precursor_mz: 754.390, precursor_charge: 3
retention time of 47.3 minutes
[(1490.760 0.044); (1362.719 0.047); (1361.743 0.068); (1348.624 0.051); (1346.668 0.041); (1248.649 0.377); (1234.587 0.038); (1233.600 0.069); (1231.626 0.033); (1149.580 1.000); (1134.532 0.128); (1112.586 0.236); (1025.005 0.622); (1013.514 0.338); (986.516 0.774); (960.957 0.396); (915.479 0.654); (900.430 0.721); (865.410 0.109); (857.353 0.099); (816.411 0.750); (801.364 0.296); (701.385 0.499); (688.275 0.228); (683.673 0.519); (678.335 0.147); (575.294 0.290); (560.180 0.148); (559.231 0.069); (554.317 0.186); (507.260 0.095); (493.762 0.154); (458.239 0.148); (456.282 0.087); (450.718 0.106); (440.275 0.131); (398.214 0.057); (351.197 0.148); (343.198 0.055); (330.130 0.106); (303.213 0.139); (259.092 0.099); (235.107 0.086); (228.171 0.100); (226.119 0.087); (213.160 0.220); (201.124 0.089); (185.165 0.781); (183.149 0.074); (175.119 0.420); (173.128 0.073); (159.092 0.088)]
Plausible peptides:
- IVKDGEEEIVYAVDFNHKR [99%]
Chemical formula: C101H157N27O32; Calculated mass: 2260.1488 Da; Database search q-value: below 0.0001; Protein: Cleavage and polyadenylation specificity factor subunit 2 (Cpsf2, O35218); Taxon: Mus musculus; Observed mass: 2260.148 Da; Order taken from the database: I1-V2, G5-E8
Fragment matches: 175.119 (y1), 303.213 (y2), 440.275 (y3), 554.317 (y4), 701.385 (y5), 351.197 (y5 2+), 816.411 (y6), 915.479 (y7), 458.239 (y7 2+), 986.516 (y8), 493.762 (y8 2+), 1149.580 (y9), 575.294 (y9 2+), 1248.649 (y10), 1361.743 (y11), 960.957 (y16 2+), 1025.005 (y17 2+), 683.673 (y17 3+), 213.160 (b2), 456.282 (b4), 900.430 (b8), 450.718 (b8 2+), 1013.514 (b9), 507.260 (b9 2+), 1112.586 (b10), 1231.626 (y10-NH3), 185.165 (a2), 228.171 (internal VK), 235.107 (internal YA), 259.092 (internal EE), 343.198 (internal VKD)

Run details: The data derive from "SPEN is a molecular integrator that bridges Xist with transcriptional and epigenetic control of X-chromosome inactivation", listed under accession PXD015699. Biological source: Mus musculus. Sample details: material: nuclear extract; extract: GFP-trap immunoprecipitate. The peptides result from digestion with trypsin. Fragmentation by HCD; spectra measured on Q Exactive HF-X.